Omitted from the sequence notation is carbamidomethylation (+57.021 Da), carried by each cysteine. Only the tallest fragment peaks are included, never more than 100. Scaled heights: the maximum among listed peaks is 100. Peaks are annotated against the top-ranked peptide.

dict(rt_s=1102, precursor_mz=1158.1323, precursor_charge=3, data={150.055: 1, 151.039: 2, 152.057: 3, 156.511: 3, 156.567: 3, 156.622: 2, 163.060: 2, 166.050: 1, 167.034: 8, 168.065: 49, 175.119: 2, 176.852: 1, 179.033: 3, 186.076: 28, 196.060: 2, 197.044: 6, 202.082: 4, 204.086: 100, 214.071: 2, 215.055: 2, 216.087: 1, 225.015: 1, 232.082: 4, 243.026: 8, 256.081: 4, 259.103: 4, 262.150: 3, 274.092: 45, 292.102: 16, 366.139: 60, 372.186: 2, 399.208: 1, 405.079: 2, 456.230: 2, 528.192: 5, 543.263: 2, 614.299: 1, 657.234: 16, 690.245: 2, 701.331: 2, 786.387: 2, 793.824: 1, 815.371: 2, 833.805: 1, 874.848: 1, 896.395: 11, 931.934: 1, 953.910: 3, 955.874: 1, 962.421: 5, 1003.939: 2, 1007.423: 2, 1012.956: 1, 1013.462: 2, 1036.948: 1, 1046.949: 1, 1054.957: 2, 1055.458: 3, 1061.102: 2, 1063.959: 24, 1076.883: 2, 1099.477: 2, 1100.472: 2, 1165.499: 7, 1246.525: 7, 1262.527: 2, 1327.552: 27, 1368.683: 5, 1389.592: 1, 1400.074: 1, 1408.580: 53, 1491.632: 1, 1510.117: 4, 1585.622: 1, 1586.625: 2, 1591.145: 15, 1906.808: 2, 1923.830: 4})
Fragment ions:
175.12,y1 +R
262.15,y2 +S
399.21,y3 +H
456.23,y4 +G
543.26,y5 +S
614.30,y6 +A
701.33,y7 +S
815.37,y8 +N
1389.59,y13
202.08,b2 +NS
259.10,b3 +G
372.19,b4 +L
896.40,y17-18^2+
168.07,HexNAc-2H2O oxonium
186.08,HexNAc-H2O oxonium
204.09,HexNAc oxonium
274.09,NeuAc-H2O oxonium
292.10,NeuAc oxonium
366.14,HexHexNAc oxonium
528.19,Hex2HexNAc oxonium
657.23,HexHexNAcNeuAc oxonium
962.42,Y0^2+
1063.96,Y1^2+
1165.50,Y2^2+
1246.53,Y3^2+
1327.55,Y4^2+
1408.58,Y5^2+
1923.83,Y0
ID: NSGLYTCQAN(HexNAc3Hex4NeuAc1)NSASGHSR
Confidence: fairly confident
Formula: C134H214N32O73S | Calculated mass: 3471.3738 Da | Mass error: +0.4 ppm | Intensity explained: 78% | Bond coverage: 12 of 17 | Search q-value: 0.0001 | Precursor neutral mass: 3471.375 Da | Order not fixed by the main ion series: N1-S2, T6-N10

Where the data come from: The sample was digested using trypsin. Precursors were fragmented using HCD.